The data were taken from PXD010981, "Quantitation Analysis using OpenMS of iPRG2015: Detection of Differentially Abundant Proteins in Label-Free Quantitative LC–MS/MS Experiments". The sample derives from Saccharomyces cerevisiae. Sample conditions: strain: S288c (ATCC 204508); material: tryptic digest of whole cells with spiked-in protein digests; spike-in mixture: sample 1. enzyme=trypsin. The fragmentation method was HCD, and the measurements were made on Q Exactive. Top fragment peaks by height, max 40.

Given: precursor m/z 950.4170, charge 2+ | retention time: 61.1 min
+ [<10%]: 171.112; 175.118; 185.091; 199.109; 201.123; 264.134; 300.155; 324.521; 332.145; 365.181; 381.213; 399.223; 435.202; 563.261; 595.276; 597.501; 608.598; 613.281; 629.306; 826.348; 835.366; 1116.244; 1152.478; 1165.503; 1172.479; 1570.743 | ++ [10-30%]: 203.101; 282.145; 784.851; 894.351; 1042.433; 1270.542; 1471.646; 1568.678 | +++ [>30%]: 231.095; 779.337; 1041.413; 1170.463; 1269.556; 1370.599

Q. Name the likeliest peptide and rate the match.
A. TETPTTVEFDSEQMER
Assignment confidence: 99%

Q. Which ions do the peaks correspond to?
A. 175.118 = y1 +R, 435.202 = y3 +ME, 563.261 = y4 +Q, 779.337 = y6 +SE, 894.351 = y7 +D, 1041.413 = y8 +F, 1170.463 = y9 +E, 1269.556 = y10 +V, 1370.599 = y11 +T, 1471.646 = y12 +T, 1568.678 = y13 +P, 784.851 = y13(2+), 835.366 = y14(2+) +T, 231.095 = b2 +TE, 332.145 = b3 +T, 1152.478 = y9-H2O, 613.281 = b6-H2O, 203.101 = a2, 171.112 = internal TP-CO, 199.109 = internal TP, 201.123 = internal TV, 282.145 = internal TPT-H2O, 300.155 = internal TPT, 399.223 = internal PTTV

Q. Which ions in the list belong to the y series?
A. y1, y3, y4, y6, y7, y8, y9, y10, y11, y12, y13 and y14.

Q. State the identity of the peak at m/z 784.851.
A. m/z 784.851, ion y13(2+), the last 13 residues (PTTVEFDSEQMER), charge 2+.

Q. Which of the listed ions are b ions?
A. b2 and b3.